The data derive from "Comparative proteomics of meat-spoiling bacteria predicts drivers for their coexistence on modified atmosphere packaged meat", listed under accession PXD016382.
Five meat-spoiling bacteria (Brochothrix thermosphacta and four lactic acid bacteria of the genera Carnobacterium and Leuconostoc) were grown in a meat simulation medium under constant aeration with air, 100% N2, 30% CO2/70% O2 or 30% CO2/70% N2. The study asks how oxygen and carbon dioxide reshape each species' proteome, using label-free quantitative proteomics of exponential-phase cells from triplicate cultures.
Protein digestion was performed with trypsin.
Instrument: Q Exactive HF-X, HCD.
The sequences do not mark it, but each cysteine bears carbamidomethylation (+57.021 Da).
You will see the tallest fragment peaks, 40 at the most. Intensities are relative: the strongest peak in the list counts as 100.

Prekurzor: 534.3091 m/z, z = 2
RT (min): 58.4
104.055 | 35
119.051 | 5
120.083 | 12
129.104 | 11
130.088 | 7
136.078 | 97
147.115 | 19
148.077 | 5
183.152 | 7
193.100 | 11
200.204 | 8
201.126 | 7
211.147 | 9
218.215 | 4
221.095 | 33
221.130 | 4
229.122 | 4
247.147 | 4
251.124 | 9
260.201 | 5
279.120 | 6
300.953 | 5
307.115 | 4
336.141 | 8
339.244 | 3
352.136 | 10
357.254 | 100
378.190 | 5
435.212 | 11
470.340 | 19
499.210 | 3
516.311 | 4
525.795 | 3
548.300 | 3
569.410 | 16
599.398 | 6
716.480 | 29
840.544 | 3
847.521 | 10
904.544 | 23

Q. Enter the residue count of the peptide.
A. Number of residues: 9.

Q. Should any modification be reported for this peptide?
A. None to report.

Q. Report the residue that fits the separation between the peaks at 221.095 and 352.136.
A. The distance between the peaks is 131.041, which fits the residue mass of methionine (M), 131.040.

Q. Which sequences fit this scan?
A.
  YGMFVIPLK (99%)

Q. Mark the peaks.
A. imm. M = 104.055 | imm. F = 120.083 | y1-H2O+ = 129.104 | y1-NH3+ = 130.088 | imm. Y = 136.078 | y1+ = 147.115 | IP-CO internal = 183.152 | a2+ = 193.100 | IP internal = 211.147 | b2+ = 221.095 | FV internal = 247.147 | MF-CO internal = 251.124 | y2+ = 260.201 | MF internal = 279.120 | GMF internal = 336.141 | y3-H2O+ = 339.244 | b3+ = 352.136 | y3+ = 357.254 | MFV internal = 378.190 | GMFV internal = 435.212 | y4+ = 470.340 | b4+ = 499.210 | parent-NH3++ = 525.795 | y5+ = 569.410 | y6+ = 716.480 | y7+ = 847.521 | y8+ = 904.544